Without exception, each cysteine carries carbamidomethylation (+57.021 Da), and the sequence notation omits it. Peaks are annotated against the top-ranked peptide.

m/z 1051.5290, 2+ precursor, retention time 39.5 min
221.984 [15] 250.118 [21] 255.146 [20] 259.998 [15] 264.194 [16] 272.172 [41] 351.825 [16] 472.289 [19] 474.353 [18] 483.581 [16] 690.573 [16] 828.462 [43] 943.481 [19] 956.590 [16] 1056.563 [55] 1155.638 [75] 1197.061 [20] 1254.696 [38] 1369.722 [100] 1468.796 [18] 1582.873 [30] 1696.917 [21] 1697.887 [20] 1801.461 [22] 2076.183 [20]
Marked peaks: y2 +PR 272.17; y4 +TV 472.29; y7 +NIE 828.46; y8 +D 943.48; y9 +L 1056.56; y10 +V 1155.64; y11 +V 1254.70; y12 +D 1369.72; y13 +V 1468.80; y14 +N 1582.87; y15 +N 1696.92; y2-NH3 255.15; a2 250.12
Rank 1: NYQNNVDVVLDNIETVPR
Estimated confidence: high
Other contenders: none
Modified residues: none
Chemical formula: C90H144N26O32
Monoisotopic mass: 2101.0440 Da
Intensity explained: 70%
Bond coverage: 11 of 17
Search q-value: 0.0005
Precursor neutral mass: 2101.043 Da

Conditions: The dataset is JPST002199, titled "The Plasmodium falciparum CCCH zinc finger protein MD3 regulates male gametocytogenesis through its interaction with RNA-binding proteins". Sample details: organism: Plasmodium falciparum. Proteins were cut into peptides with trypsin. Peptide fragmentation: HCD.